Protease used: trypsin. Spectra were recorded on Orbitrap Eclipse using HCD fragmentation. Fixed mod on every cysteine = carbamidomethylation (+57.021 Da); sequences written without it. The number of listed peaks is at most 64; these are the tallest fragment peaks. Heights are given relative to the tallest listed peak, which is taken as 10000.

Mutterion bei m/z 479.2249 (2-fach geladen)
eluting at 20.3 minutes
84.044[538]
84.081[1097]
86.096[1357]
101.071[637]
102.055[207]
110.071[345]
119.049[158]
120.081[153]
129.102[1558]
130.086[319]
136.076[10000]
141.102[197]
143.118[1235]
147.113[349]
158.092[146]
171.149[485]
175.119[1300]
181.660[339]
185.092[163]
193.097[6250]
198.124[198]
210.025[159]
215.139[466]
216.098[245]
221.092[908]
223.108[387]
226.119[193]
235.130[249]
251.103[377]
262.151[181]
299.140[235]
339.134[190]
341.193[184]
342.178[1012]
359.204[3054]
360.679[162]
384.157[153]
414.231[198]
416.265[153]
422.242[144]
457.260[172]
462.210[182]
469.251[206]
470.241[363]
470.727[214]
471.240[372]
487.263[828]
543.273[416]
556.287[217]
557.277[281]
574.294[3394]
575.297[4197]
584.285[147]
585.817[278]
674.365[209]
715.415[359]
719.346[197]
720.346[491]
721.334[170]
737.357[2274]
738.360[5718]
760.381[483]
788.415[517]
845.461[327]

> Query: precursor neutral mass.
That works out to 956.435 Da: (m/z − 1.00728) × 2.

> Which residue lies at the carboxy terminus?
Arginine, R.

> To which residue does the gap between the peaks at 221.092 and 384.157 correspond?
The gap is 163.065, which matches tyrosine (Y), residue mass 163.063.

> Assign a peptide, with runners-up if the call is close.
GYYSQPSR
Estimated confidence: 99%
Alternatives: none

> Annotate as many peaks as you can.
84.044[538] imm(Q-NH3)
84.081[1097] ?
86.096[1357] ?
101.071[637] imm(Q)
102.055[207] ?
110.071[345] ?
119.049[158] ?
120.081[153] ?
129.102[1558] ?
130.086[319] ?
136.076[10000] imm(Y)
141.102[197] ?
143.118[1235] ?
147.113[349] ?
158.092[146] y1-NH3
171.149[485] ?
175.119[1300] y1
181.660[339] ?
185.092[163] PS internal
193.097[6250] a2
198.124[198] QP-CO internal
210.025[159] ?
215.139[466] ?
216.098[245] SQ internal
221.092[908] b2
223.108[387] YS-CO internal
226.119[193] QP internal
235.130[249] y4-H2O(2+)
251.103[377] YS internal
262.151[181] y2
299.140[235] ?
339.134[190] ?
341.193[184] y3-H2O
342.178[1012] y3-NH3
359.204[3054] y3
360.679[162] ?
384.157[153] b3
414.231[198] ?
416.265[153] ?
422.242[144] ?
457.260[172] ?
462.210[182] ?
469.251[206] y4-H2O
470.241[363] y4-NH3
470.727[214] ?
471.240[372] ?
487.263[828] y4
543.273[416] ?
556.287[217] y5-H2O
557.277[281] ?
574.294[3394] y5
575.297[4197] ?
584.285[147] ?
585.817[278] ?
674.365[209] ?
715.415[359] ?
719.346[197] y6-H2O
720.346[491] ?
721.334[170] ?
737.357[2274] y6
738.360[5718] ?
760.381[483] ?
788.415[517] ?
845.461[327] ?

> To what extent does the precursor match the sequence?
+0.1 ppm, based on a calculated m/z of 479.2249.

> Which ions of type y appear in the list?
y1, y2, y3, y4, y5 and y6.

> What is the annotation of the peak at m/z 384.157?
The ion b3 gives the peak at m/z 384.157; it corresponds to the first 3 residues (GYY), charge 1+.